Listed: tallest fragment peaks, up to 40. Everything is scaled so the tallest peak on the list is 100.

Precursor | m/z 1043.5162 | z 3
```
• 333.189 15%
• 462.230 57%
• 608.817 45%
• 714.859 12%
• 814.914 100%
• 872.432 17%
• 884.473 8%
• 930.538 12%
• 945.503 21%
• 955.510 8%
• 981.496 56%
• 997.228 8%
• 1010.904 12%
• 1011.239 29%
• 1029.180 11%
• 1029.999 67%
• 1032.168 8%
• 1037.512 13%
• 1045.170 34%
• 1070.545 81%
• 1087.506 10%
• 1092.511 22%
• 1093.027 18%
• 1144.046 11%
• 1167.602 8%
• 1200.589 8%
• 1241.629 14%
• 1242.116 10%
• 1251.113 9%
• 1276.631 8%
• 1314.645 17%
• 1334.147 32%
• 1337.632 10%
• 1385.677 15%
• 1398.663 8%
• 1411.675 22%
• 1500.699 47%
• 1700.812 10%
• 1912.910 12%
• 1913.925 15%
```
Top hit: GELRD(cam)TILDWEDSLPDRDLALADEASR - speculative, 35%; else GE(cam)LRDTILDWEDSLPDRDLALADEASR - speculative, 30%; else (cam)-GELRDTILDWEDSLPDRDLALADEASR - speculative, 10%
Neutral mass: 3127.527 Da
What each peak is (first sequence): y3 (333.189); y4 (462.230); y9 (945.503); y11^2 (608.817); y13^2 (714.859); y15^2 (814.914); y16^2 (872.432); y18^2 (1029.999); y19^2 (1087.506); y20^2 (1144.046); y21^2 (1200.589); y22^2 (1251.113); b8 (955.510); b9 (1070.545); b11 (1385.677); b12 (1500.699); b14 (1700.812); b16 (1912.910); b18^2 (1092.511); b22^2 (1276.631); b23^2 (1334.147); b24^2 (1398.663); y12-NH3 (1314.645); y13-NH3 (1411.675); y22-H2O^2 (1242.116); parent-H2O^3 (1037.512); b16 isotope (1913.925)

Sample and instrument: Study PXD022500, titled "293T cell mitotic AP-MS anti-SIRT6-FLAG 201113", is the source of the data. Sampled organism(s): Homo sapiens. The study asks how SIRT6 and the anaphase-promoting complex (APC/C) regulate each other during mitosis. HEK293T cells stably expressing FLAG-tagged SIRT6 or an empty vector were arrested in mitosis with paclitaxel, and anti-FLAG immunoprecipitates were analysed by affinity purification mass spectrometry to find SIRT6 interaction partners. Experimental condition: strain: HEK293T; material: cells; treatment: paclitaxel (mitotic arrest); time: mitosis; medium: DMEM with 10% fetal bovine serum; extract: anti-FLAG immunoprecipitation, in-gel digest. The sample was digested using trypsin. Instrument used: Q Exactive HF. Fragmentation used: HCD.